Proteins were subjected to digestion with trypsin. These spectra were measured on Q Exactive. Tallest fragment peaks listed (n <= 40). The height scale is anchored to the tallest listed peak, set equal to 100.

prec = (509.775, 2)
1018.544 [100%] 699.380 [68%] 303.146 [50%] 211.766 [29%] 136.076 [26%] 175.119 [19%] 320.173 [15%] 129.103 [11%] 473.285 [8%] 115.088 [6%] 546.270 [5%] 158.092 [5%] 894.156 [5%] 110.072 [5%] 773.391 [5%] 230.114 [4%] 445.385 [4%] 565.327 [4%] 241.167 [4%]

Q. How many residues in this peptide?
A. 8 residues long.

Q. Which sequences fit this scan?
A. YRPEVQAR (confidence 0.99)

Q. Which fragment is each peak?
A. immonium Y at 136.08 | y1-NH3 at 158.09 | y1 at 175.12 | b2-NH3 at 303.15 | b2 at 320.17 | y4 at 473.29 | b4 at 546.27 | y6 at 699.38 | b6 at 773.39 | prec at 1018.54

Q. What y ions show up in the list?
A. y1, y4 and y6.

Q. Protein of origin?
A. scyllo-inositol 2-dehydrogenase (NADP(+)) IolW (iolW, O32223), residues 164 to 171.